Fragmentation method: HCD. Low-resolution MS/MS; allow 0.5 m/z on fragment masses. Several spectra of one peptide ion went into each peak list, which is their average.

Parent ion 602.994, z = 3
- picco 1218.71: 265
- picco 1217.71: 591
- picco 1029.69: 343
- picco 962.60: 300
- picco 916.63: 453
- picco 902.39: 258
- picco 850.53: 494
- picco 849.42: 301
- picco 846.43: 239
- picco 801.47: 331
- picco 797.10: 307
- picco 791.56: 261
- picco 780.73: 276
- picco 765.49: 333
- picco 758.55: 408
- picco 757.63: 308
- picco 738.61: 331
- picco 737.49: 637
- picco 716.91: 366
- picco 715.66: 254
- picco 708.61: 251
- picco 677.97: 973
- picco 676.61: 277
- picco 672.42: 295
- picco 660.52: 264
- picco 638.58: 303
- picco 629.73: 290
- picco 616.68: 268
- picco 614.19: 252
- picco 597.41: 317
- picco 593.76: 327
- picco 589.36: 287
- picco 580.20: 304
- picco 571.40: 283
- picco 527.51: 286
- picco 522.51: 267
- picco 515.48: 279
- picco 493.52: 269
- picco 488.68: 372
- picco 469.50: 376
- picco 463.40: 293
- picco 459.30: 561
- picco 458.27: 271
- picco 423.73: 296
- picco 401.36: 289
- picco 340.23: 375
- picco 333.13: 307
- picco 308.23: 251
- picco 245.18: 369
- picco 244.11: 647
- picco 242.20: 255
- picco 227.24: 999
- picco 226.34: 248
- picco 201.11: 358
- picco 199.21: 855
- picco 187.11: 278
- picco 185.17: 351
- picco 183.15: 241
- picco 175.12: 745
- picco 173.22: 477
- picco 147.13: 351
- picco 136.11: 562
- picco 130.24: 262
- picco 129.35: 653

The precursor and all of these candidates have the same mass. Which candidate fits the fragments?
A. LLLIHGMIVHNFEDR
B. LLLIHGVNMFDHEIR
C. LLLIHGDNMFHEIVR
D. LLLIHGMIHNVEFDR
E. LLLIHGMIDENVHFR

E. Matched ions (b and y): 9 for A, 5 for B, 5 for C, 11 for D and 13 for E.

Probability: 99%
What each peak is: 175.12 = y1; 199.21 = a2; 227.24 = b2; 340.23 = b3; 401.36 = y6++; 459.30 = y3; 515.48 = y8++; 597.41 = p-H2O+++; 616.68 = b11-H2O++; 672.42 = y5; 677.97 = y11++; 801.47 = y6; 916.63 = y7; 1029.69 = y8; 1217.71 = y10; 1218.71 = y10 M+1